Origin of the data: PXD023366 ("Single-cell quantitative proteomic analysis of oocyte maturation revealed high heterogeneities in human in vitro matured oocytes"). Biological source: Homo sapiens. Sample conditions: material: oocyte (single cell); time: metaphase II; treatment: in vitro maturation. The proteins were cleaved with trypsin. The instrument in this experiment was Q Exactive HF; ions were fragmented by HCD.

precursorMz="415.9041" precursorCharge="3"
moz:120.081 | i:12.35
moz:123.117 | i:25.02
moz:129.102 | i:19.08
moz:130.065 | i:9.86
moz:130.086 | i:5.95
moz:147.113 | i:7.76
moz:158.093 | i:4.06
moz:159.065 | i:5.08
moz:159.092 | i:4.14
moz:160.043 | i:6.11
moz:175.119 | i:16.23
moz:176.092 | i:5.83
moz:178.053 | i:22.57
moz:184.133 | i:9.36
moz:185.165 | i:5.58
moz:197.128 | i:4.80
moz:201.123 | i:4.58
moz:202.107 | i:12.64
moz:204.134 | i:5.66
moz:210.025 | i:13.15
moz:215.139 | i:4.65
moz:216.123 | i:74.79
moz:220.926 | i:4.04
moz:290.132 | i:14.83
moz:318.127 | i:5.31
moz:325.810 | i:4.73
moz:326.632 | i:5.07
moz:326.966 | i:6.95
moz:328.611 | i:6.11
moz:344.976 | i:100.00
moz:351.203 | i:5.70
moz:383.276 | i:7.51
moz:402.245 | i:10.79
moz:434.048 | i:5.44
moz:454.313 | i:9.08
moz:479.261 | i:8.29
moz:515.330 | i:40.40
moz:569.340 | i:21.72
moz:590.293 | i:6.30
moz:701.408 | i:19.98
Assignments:
y1 +K 147.11
y2 +G 204.13
y3 +F 351.20
y5 +GA 479.26
b3 +RLL 383.28
b4 +A 454.31
b5 +D 569.34
y1-H2O 129.10
y1-NH3 130.09
immonium F 120.08
Putative peptide: RLLADPTGAFGK
Certainty: probable, 90%
Also possible: nothing close
Mods: none
Chemical formula: C56H92N16O16
Theoretical neutral mass: 1244.6877 Da
Share of listed intensity explained: 18%
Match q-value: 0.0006
Source protein: Peroxiredoxin-5, mitochondrial (PRDX5, P30044)
Taxon: Homo sapiens
Order taken from the database: R1-L3, P6-T7, G8-A9